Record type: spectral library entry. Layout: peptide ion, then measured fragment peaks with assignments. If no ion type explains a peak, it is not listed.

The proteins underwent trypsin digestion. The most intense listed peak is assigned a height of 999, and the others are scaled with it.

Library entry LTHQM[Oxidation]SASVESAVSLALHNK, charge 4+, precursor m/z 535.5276
102.055  261 <imm(E)>,
110.072  870 <imm(H)>,
129.102  719 <y1-H2O>,
130.086  283 <y1-NH3>,
131.082  183 <y2²⁺>,
147.113  450 <y1>,
187.144  206 <a2>,
215.139  192 <b2>,
240.134  157 <int ASV-H2O>,
258.145  191 <int ASV>,
261.156  403 <y2>,
322.187  176 <int ALH>,
391.729  168 <y7²⁺>,
398.214  509 <y3>,
441.264  91 <y8²⁺>,
511.296  402 <y4>,
520.301  127 <y10²⁺>,
575.814  147 <y11-H2O²⁺>,
582.336  552 <y5>,
627.295  162 <b5>,
695.417  336 <y6>,
714.323  160 <b6>,
782.452  999 <y7>,
854.382  221 <b8-H2O>,
872.393  165 <b8>,
881.522  335 <y8>,
952.553  162 <y9>,
1039.589  183 <y10>,
1168.625  144 <y11>
Match confidence: 0.99